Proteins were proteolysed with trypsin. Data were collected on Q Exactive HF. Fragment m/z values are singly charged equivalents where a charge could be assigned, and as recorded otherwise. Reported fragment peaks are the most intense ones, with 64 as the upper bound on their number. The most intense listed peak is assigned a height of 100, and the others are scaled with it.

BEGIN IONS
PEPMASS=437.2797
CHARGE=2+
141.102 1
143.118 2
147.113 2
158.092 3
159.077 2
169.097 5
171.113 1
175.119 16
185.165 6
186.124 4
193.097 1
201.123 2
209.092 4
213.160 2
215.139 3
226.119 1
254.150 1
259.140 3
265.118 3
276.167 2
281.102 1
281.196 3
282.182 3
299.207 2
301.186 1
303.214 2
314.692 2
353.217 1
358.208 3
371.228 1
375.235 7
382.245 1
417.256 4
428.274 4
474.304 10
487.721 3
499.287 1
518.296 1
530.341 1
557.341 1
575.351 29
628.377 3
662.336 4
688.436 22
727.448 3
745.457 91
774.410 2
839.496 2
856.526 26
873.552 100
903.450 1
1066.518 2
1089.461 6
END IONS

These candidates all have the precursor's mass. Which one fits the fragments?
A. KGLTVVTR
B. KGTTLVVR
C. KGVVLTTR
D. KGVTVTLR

Candidate A, KGLTVVTR. The counts of b and y ions that match are 9 for A, 4 for B, 5 for C and 4 for D.

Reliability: 0.99
Peak labels: 873.552 [parent], 745.457 [y7], 575.351 [y5], 688.436 [y6], 175.119 [y1], 474.304 [y4], 375.235 [y3], 169.097 [b2-NH3], 186.124 [b2], 428.274 [parent-H2O++], 281.196 [b3-H2O], 158.092 [y1-NH3], 727.448 [y7-H2O], 259.140 [y2-NH3], 215.139 [LT internal], 358.208 [y3-NH3], 282.182 [b3-NH3], 276.167 [y2], 201.123 [TV internal], 299.207 [b3], 143.118 [GL-CO internal], 171.113 [GL internal], 382.245 [b4-H2O], 371.228 [GLTV internal], 557.341 [y5-H2O]